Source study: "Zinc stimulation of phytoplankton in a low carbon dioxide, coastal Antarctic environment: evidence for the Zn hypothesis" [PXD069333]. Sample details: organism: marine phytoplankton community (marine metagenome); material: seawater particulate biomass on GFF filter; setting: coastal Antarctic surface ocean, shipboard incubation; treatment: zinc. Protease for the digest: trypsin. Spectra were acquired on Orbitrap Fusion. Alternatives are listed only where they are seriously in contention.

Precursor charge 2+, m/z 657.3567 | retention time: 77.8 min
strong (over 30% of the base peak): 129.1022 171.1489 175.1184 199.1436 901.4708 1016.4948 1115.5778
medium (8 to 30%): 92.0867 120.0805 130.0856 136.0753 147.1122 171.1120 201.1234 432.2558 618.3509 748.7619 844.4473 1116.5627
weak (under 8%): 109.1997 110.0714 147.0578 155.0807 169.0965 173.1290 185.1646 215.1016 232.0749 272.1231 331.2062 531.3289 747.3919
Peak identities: internal-GP 155.0807; a2 171.1489; internal-VT-CO 173.1290; y1 175.1184; b2 199.1436; internal-VT 201.1234; internal-VD 215.1016; internal-VDG 272.1231; y3 331.2062; y4 432.2558; y5 531.3289; y6 618.3509; y7 747.3919; y8 844.4473; y9 901.4708; y10 1016.4948; y11 1115.5778
ID: VVVDGPESVTGVR
Reliability: near certain
Other contenders: n/a
Formula: C56H96N16O20
Mass error: +0.1 ppm
Share of listed intensity explained: 70%
Bonds covered: 10 of 12
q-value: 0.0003
Order taken from the database: G11-V12